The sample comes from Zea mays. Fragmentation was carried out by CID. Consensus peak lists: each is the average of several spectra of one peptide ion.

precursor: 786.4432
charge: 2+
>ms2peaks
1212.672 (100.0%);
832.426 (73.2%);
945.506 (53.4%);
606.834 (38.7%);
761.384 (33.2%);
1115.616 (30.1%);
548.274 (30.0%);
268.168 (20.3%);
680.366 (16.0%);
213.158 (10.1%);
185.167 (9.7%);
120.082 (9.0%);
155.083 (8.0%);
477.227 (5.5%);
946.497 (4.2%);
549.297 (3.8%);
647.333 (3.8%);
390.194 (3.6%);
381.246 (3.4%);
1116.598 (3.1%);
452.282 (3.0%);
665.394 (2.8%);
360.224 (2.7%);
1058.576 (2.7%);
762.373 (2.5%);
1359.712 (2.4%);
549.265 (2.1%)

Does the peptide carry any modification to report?
Modifications to report: none.

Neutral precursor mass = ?
Taking the proton mass 1.00728 off the m/z and then multiplying by 2 gives 1570.872 Da.

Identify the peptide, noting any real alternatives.
VLFPGLLANVASGGEK
ID confidence: 99%

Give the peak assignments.
y4 at 390.194; y5 at 477.227; y6 at 548.274; y7 at 647.333; y8 at 761.384; y9 at 832.426; y10 at 945.506; y11 at 1058.576; y12 at 1115.616; y13 at 1212.672; y13(2+) at 606.834; y14 at 1359.712; y14(2+) at 680.366; b2 at 213.158; b3 at 360.224; y12-H2O(2+) at 549.297; a2 at 185.167; internal PG at 155.083; internal PGL at 268.168; internal PGLL at 381.246; internal PGLLA at 452.282; F immonium at 120.082; y10 M+1 at 946.497

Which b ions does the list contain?
b2 and b3.

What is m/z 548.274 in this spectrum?
The m/z 548.274 peak is y6, meaning the last 6 residues (ASGGEK), charge 1+.

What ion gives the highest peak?
m/z 1212.672: y13, the last 13 residues (PGLLANVASGGEK), charge 1+.